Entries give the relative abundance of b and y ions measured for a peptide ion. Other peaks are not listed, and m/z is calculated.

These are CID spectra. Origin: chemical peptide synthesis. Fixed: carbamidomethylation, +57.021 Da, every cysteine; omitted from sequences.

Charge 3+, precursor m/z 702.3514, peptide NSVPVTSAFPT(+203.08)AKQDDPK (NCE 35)
<903.457, 100>(b9) <952.486, 62>(y16(2+)) <301.151, 8>(b3) <931.444, 6>(b16(2+)) <801.410, 5>(y7) <244.166, 4>(y2) <602.278, 4>(y5) <685.352, 1>(b7)

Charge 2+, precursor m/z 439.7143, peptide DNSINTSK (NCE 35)
<430.193, 100>(b4) <649.352, 21>(y6) <449.235, 13>(y4) <230.077, 10>(b2) <562.320, 8>(y5) <317.109, 5>(b3) <335.193, 3>(y3) <147.113, 2>(y1) <234.145, 2>(y2) <382.201, 2>(y7(2+))
<325.179, 1>(y6(2+)) <544.236, 1>(b5) <732.316, 1>(b7)

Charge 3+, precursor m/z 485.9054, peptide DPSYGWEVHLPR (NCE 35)
<622.315, 100>(y10(2+)) <497.267, 86>(y8(2+)) <578.799, 29>(y9(2+)) <213.087, 18>(b2) <468.756, 14>(y7(2+)) <261.661, 10>(y4(2+)) <300.119, 10>(b3) <311.195, 9>(y5(2+)) <375.716, 7>(y6(2+)) <463.182, 7>(b4)
<621.383, 7>(y5) <522.315, 6>(y4) <175.119, 5>(y1) <385.256, 5>(y3) <272.172, 4>(y2) <835.326, 3>(b7) <520.204, 2>(b5) <536.230, 2>(b9(2+)) <750.426, 2>(y6) <592.772, 1>(b10(2+))
<670.841, 1>(y11(2+))

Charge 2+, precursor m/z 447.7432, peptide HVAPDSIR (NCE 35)
<658.352, 100>(y6) <237.135, 41>(b2) <587.315, 21>(y5) <757.420, 17>(y7) <375.235, 15>(y3) <520.251, 9>(b5) <308.172, 7>(b3) <175.119, 1>(y1) <720.367, 1>(b7)